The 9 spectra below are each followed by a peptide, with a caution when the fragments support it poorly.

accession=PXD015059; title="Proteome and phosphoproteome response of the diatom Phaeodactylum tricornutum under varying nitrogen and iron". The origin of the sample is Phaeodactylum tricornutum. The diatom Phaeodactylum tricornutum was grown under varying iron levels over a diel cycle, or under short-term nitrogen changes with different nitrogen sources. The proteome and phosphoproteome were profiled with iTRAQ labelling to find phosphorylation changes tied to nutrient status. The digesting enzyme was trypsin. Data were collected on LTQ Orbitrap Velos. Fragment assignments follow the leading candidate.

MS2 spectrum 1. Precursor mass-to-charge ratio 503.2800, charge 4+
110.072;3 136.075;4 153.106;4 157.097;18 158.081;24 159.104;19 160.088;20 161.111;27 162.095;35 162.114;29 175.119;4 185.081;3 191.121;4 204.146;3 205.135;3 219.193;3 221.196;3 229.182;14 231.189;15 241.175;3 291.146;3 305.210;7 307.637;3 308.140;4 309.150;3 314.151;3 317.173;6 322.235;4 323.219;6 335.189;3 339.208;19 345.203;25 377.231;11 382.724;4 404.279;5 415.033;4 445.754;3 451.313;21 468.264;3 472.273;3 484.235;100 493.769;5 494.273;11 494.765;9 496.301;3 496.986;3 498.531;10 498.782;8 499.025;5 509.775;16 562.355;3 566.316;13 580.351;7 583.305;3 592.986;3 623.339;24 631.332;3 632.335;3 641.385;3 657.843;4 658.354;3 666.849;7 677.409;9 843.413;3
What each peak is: 305.210 whole tag; 339.208 y3^2+; 382.724 y4^2+; 451.313 y1; 498.531 p-H2O^4+; 498.782 p-NH3^4+; 509.775 b6^2+; 562.355 y2-H2O; 566.316 b7^2+; 580.351 y2; 623.339 b8^2+; 657.843 b9-H2O^2+; 666.849 b9^2+; 677.409 y3
Top hit: [+304.2054]-RLEADEINSPEK[+304.2054] with an M+1 precursor
Estimated probability: 0.95
Mods: an iTRAQ 8-plex tag on the N-terminus and an iTRAQ 8-plex tag on K12
Calculated monoisotopic mass: 2008.1050 Da
Matched intensity: 24%

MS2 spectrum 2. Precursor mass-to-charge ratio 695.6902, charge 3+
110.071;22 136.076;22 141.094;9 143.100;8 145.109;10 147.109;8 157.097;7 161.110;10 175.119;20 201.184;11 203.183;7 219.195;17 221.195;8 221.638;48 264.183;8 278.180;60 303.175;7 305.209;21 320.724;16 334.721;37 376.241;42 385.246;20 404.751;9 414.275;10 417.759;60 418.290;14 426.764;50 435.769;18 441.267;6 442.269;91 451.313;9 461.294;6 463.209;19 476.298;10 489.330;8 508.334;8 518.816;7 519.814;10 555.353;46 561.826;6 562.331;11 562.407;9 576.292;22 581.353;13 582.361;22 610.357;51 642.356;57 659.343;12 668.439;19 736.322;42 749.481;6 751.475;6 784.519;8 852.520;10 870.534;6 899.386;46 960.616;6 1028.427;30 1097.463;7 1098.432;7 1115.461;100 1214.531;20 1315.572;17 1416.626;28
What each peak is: 110.071 imm. H; 136.076 imm. Y; 175.119 y1; 221.638 b1^2+; 278.180 b2^2+; 303.175 y2; 334.721 b3^2+; 376.241 b4-H2O^2+; 385.246 b4^2+; 414.275 a1; 426.764 b5-H2O^2+; 435.769 b5^2+; 442.269 b1; 463.209 y3; 476.298 b6-H2O^2+; 519.814 b7-H2O^2+; 555.353 b2; 576.292 y4; 668.439 b3; 736.322 y5; 751.475 b4-H2O; 852.520 b5-H2O; 870.534 b5; 899.386 y6; 1028.427 y7; 1097.463 y8-H2O; 1098.432 y8-NH3; 1115.461 y8; 1214.531 y9; 1315.572 y10; 1416.626 y11
Top hit: [+304.2054]-HIITTVSEYC[+57.0215]LC[+57.0215]QR with an M+1 precursor
Estimated probability: 0.99
Mods: an iTRAQ 8-plex tag on the N-terminus, carbamidomethylation on C10 and carbamidomethylation on C12
Calculated monoisotopic mass: 2083.0497 Da
Matched intensity: 66%

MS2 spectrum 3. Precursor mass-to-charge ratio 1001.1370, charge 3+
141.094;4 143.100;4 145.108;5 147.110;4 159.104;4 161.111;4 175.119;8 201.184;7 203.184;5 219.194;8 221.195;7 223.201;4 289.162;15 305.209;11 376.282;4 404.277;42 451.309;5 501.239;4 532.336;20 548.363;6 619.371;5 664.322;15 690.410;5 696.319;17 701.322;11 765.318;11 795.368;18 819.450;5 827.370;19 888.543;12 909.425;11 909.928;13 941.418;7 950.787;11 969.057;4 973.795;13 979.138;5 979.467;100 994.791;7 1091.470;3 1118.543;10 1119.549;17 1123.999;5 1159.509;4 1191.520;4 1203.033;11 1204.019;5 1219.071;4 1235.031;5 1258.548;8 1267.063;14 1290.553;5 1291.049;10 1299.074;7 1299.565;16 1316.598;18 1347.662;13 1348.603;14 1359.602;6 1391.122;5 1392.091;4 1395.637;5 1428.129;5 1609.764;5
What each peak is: 175.119 y1; 289.162 y2; 376.282 a1; 404.277 b1; 501.239 y4-CH4SO; 532.336 b2; 619.371 b3; 664.322 y12-CH4SO^2+; 690.410 b4; 696.319 y12^2+; 701.322 y6-CH4SO; 765.318 y6; 795.368 y14-CH4SO^2+; 819.450 b5; 827.370 y14^2+; 909.425 y16-CH4SO^2+; 909.928 y16-CH4SO^2+ 13C; 941.418 y16^2+; 979.467 p-CH4SO^3+; 994.791 p-H2O^3+; 1091.470 y19^2+; 1118.543 b18^2+; 1119.549 b8; 1159.509 y21-CH4SO^2+; 1191.520 y21^2+; 1203.033 y22-CH4SO^2+; 1235.031 y22^2+; 1267.063 y23-CH4SO^2+; 1290.553 y23-NH3^2+; 1291.049 y23-NH3^2+ 13C; 1299.074 y23^2+; 1299.565 y23^2+ 13C; 1347.662 b10; 1609.764 b12
Top hit: [+304.2054]-VQSAENADLDFDAVQRGDAEM[+15.9949]ENR with an M+1 precursor
Estimated probability: 0.90
Mods: an iTRAQ 8-plex tag on the N-terminus and oxidation on M21
Calculated monoisotopic mass: 2999.3834 Da
Matched intensity: 70%

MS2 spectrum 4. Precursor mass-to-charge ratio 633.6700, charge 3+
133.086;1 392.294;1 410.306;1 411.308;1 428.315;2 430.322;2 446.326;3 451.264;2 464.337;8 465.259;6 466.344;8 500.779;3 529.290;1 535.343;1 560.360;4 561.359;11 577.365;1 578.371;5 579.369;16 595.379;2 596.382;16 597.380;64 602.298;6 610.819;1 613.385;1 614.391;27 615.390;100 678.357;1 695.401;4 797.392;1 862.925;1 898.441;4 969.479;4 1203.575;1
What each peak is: 465.259 b6^2+; 500.779 b7^2+; 529.290 b8^2+; 602.298 y11^2+; 610.819 b9^2+; 678.357 y6; 695.401 b4; 898.441 y8; 969.479 y9
Top hit: [+304.2054]-FGSVPHAGYGLGFER with an M+1 precursor
Estimated probability: 0.85
Mods: an iTRAQ 8-plex tag on the N-terminus
Calculated monoisotopic mass: 1896.9789 Da
Matched intensity: 10%

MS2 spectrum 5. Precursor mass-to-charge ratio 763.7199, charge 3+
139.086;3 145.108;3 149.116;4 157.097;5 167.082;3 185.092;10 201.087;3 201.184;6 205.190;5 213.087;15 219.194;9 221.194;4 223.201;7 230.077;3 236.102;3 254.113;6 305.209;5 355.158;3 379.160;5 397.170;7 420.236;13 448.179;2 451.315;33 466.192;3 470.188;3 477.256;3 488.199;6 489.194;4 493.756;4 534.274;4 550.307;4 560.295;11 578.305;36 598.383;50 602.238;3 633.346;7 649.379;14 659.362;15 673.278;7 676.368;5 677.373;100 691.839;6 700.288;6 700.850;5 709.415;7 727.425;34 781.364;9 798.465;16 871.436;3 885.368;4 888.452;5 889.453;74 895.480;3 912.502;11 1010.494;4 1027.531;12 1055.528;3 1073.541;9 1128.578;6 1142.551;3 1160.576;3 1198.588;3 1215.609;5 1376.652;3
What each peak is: 157.097 internal-PS-CO; 167.082 internal-PS-H2O; 185.092 internal-PS; 201.087 internal-AE; 213.087 internal-PD; 230.077 internal-DN; 305.209 whole tag; 397.170 internal-PDPS; 420.236 b1; 451.315 y1; 477.256 b2; 488.199 internal-PSSTD; 550.307 a3; 560.295 b3-H2O; 578.305 b3; 598.383 y2; 602.238 internal-PSSTDN; 649.379 a4; 659.362 b4-H2O; 677.373 b4; 691.839 y10-NH3^2+; 709.415 y3-H2O; 727.425 y3; 798.465 y4; 871.436 b6-H2O; 889.453 b6; 895.480 y5-NH3; 912.502 y5; 1027.531 y6; 1055.528 b8-H2O; 1073.541 b8; 1128.578 y7; 1142.551 b9-H2O; 1160.576 b9; 1198.588 y8-NH3; 1215.609 y8; 1376.652 b11
Top hit: [+304.2054]-DGTVPDPSSTDNAEFK[+304.2054] with an M+1 precursor
Estimated probability: 0.99
Mods: an iTRAQ 8-plex tag on the N-terminus and an iTRAQ 8-plex tag on K16
Calculated monoisotopic mass: 2287.1429 Da
Matched intensity: 80%

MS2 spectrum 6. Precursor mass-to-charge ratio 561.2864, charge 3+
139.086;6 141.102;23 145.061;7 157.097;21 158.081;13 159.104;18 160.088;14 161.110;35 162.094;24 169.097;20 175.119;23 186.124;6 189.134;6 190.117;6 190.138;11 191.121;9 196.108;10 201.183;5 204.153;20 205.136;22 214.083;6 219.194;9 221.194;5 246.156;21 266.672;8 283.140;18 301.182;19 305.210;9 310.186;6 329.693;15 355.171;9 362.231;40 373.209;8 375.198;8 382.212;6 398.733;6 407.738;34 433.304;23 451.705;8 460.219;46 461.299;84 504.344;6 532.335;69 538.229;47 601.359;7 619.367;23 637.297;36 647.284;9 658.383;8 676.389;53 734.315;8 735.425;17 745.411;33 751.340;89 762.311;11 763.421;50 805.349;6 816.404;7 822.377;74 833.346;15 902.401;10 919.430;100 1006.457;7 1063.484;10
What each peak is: 141.102 internal-PA-CO; 145.061 internal-SG; 169.097 internal-PA; 175.119 y1; 246.156 y2; 283.140 internal-PAN; 305.210 whole tag; 362.231 b1; 375.198 y3; 433.304 a2; 451.705 y8-NH3^2+; 460.219 y8^2+; 461.299 b2; 504.344 a3; 532.335 b3; 538.229 y4; 601.359 b4-H2O; 619.367 b4; 637.297 y5; 658.383 b5-H2O; 676.389 b5; 734.315 y6-NH3; 735.425 a6; 745.411 b6-H2O; 751.340 y6; 763.421 b6; 805.349 y7-NH3; 822.377 y7; 902.401 y8-NH3; 919.430 y8; 1006.457 y9; 1063.484 y10
Top hit: [+304.2054]-GVASGSPANVM[+31.9898]EAR
Estimated probability: 0.90
Mods: an iTRAQ 8-plex tag on the N-terminus and dioxidation on M11
Calculated monoisotopic mass: 1680.8408 Da
Matched intensity: 71%

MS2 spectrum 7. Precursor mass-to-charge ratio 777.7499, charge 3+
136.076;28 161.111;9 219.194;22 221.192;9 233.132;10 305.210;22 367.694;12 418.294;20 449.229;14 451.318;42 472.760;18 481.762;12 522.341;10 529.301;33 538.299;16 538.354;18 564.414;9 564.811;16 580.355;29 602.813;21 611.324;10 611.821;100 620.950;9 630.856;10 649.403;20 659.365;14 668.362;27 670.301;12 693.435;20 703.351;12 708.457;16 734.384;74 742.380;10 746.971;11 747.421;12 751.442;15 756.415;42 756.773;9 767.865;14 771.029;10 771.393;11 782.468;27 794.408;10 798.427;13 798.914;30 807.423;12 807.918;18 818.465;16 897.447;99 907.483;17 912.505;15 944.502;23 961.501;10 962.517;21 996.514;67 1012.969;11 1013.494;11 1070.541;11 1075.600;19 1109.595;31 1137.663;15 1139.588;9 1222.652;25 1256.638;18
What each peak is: 136.076 imm. Y; 305.210 whole tag; 367.694 y6^2+; 449.229 y7^2+; 734.384 y6; 747.421 b6; 756.415 p-CH4SO^3+; 818.465 b7; 897.447 y7; 944.502 b9-H2O; 961.501 y19-H2O^2+; 962.517 b9; 996.514 y8; 1075.600 b10; 1109.595 y9; 1222.652 b11; 1256.638 y10
Top hit: [+304.2054]-SGGLAGAGSLM[+15.9949]IVYPLDYAR
Estimated probability: 0.90
Mods: an iTRAQ 8-plex tag on the N-terminus and oxidation on M11
Calculated monoisotopic mass: 2330.2247 Da
Matched intensity: 39%

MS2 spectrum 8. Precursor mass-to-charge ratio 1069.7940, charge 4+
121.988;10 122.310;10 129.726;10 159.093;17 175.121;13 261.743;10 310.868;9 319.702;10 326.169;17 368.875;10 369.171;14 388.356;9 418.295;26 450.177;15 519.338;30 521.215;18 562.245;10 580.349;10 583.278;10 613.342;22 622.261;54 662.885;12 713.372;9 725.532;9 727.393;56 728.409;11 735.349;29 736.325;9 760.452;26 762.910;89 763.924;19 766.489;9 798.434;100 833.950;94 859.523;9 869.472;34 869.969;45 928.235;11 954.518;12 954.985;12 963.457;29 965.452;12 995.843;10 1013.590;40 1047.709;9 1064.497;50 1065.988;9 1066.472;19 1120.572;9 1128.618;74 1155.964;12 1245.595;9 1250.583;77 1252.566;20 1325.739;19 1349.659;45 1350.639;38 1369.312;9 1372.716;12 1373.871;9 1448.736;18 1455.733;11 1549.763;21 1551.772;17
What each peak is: 159.093 imm. W; 175.121 y1; 326.169 internal-PVE; 418.295 b1; 450.177 y3; 519.338 b2; 521.215 y4; 622.261 y5; 735.349 y6; 760.452 b4; 963.457 y8; 1013.590 b7; 1064.497 y9; 1128.618 b8; 1250.583 y10; 1349.659 y11; 1448.736 y12; 1549.763 y13
Top hit: [+304.2054]-ITP[+15.9949]QPGVDPVEAAAAVAGESSTATWTVVWTDLLTAC[+57.0215]DR
Estimated probability: 0.30
Runners-up: [+304.2054]-ITPQP[+15.9949]GVDPVEAAAAVAGESSTATWTVVWTDLLTAC[+57.0215]DR 0.05
Too few site-determining ions to place the modification firmly.

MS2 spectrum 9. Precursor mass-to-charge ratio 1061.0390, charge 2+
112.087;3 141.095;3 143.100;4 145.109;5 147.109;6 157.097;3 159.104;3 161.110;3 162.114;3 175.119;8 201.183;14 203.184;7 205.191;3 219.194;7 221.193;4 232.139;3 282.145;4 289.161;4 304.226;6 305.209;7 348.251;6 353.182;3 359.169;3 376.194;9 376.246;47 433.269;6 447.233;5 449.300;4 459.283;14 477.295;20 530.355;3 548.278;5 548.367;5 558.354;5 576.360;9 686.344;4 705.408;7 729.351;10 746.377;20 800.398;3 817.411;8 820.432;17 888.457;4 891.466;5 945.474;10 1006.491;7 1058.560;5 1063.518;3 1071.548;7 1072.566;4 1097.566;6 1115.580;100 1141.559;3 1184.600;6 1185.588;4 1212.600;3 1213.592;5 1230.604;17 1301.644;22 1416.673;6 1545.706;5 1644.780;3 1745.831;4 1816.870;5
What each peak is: 112.087 imm. R-NH3; 175.119 y1; 232.139 y2; 289.161 y3; 348.251 a1; 359.169 y4-NH3; 376.194 y4; 376.246 b1; 447.233 y5; 449.300 a2; 459.283 b2-H2O; 477.295 b2; 548.278 y6; 548.367 a3; 558.354 b3-H2O; 576.360 b3; 705.408 b4; 729.351 y8-NH3; 746.377 y8; 800.398 y9-NH3; 817.411 y9; 820.432 b5; 888.457 y10; 891.466 b6; 945.474 y11; 1006.491 b7; 1058.560 y12; 1063.518 b8; 1097.566 y13-H2O; 1115.580 y13; 1212.600 y14-H2O; 1213.592 y14-NH3; 1230.604 y14; 1301.644 y15; 1416.673 y16; 1545.706 y17; 1644.780 y18; 1745.831 y19
Top hit: [+304.2054]-ATVEDAN[+0.9840]GLGAAPTTASGGR
Estimated probability: 0.99
Mods: an iTRAQ 8-plex tag on the N-terminus and deamidation on N7
Calculated monoisotopic mass: 2120.0652 Da
Matched intensity: 77%